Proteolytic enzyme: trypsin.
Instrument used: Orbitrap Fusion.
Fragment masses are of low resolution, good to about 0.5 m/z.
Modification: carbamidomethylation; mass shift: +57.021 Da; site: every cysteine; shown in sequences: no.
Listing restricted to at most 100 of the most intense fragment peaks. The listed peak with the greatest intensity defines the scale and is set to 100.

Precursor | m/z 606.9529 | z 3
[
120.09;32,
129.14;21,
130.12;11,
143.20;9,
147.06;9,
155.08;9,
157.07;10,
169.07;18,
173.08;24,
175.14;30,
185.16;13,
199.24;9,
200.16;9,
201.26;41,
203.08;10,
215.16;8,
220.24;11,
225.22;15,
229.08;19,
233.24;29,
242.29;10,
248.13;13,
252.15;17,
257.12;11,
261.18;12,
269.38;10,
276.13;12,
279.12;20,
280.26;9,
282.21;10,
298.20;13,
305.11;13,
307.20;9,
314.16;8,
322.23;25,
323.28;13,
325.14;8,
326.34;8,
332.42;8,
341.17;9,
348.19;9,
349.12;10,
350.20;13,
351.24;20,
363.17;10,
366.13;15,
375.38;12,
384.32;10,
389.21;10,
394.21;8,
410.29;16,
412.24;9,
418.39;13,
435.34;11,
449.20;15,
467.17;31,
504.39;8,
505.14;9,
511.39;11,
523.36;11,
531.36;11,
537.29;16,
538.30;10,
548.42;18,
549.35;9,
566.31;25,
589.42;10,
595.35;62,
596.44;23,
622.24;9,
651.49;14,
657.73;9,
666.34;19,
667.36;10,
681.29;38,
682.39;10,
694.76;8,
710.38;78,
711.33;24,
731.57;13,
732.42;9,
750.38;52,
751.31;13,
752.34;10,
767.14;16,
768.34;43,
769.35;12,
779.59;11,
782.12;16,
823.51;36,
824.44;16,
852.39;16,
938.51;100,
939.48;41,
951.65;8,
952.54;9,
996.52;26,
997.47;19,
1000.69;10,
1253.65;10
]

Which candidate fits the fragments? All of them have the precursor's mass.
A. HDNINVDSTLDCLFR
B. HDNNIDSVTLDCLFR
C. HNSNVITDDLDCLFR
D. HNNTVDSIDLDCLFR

HNNTVDSIDLDCLFR, choice D. b and y ions matched: 9 for A, 9 for B, 11 for C and 19 for D.

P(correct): 99%
Fragment ions: F immonium (120.09) | y1 (175.14) | b2 (252.15) | y2 (322.23) | b6 2+ (341.17) | b3-H2O (348.19) | b3 (366.13) | y3 (435.34) | b4-H2O (449.20) | b4 (467.17) | b5 (566.31) | y4 (595.35) | y4 13C (596.44) | b6 (681.29) | b6 13C (682.39) | y5 (710.38) | y5 13C (711.33) | b7-H2O (750.38) | b7-H2O 13C (751.31) | b7 (768.34) | b7 13C (769.35) | y6 (823.51) | y6 13C (824.44) | y7 (938.51) | y7 13C (939.48) | b9 (996.52) | b9 13C (997.47) | y10 (1253.65)